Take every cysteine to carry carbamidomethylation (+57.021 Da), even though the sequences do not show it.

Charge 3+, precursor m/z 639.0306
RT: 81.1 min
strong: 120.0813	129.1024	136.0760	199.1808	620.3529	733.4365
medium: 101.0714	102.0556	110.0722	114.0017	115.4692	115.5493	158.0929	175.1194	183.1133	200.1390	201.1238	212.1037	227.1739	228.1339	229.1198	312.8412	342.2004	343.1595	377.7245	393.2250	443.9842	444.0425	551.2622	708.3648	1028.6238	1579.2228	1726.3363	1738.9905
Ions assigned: 175.12 y1, 393.23 y3, 620.35 y5, 733.44 y6, 227.17 b2, 342.20 b3, 158.09 y1-NH3, 199.18 a2, 200.14 int. LN-CO, 201.12 int. LD-CO, 228.13 int. LN, 229.12 int. LD, 343.16 int. DLN, 101.07 Q immonium, 102.06 E immonium, 120.08 F immonium
Rank 1: LLDLNEVQTGVLNIAFR
Confidence: 0.90
Formula: C86H143N23O26; Monoisotopic mass: 1914.0575 Da; Error: +6.5 ppm; Explained intensity: 59%; Cleavages seen: 6 of 16; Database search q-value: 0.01; Protein match: Helicase HerA-like C-terminal domain-containing protein (HMPREF9195_00326, A0AA87NRK9); Location: 122-138; Measured neutral mass: 1914.070 Da; Residues whose order the peaks leave open: L4-V11, N13-I14, A15-F16

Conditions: Experimental condition: material: cell pellet. The peptides result from digestion with trypsin. The instrument in this experiment was Q Exactive.